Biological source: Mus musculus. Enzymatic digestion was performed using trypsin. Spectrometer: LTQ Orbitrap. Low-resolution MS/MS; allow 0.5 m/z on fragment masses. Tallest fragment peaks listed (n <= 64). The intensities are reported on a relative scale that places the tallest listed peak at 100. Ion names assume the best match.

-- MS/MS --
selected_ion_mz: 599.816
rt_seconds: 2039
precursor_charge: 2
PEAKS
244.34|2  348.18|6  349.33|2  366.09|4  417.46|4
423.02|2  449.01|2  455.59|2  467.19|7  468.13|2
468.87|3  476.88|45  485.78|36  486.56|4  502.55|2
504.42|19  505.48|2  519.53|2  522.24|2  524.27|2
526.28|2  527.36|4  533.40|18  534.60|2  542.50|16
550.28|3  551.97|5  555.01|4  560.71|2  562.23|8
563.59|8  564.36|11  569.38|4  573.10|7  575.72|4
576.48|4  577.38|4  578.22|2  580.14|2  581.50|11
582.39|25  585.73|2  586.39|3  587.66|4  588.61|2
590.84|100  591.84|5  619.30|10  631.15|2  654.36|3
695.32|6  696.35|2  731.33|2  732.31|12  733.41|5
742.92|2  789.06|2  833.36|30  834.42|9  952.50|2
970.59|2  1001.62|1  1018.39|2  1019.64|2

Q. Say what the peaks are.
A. 590.84 (prec-H2O++), 476.88 (y8-H2O++), 485.78 (y8++), 833.36 (y7), 504.42 (y4), 533.40 (y9-H2O++), 542.50 (y9++), 732.31 (y6), 619.30 (y5), 834.42 (y7 iso1), 562.23 (b5-H2O), 467.19 (b4), 348.18 (b3-H2O), 695.32 (b6), 733.41 (y6 iso1), 366.09 (b3), 505.48 (y4 iso1), 1018.39 (b9), 970.59 (y8), 696.35 (b6 iso1), 468.13 (b4 iso1)

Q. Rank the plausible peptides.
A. DLHTLDSHVR(+6) [99%]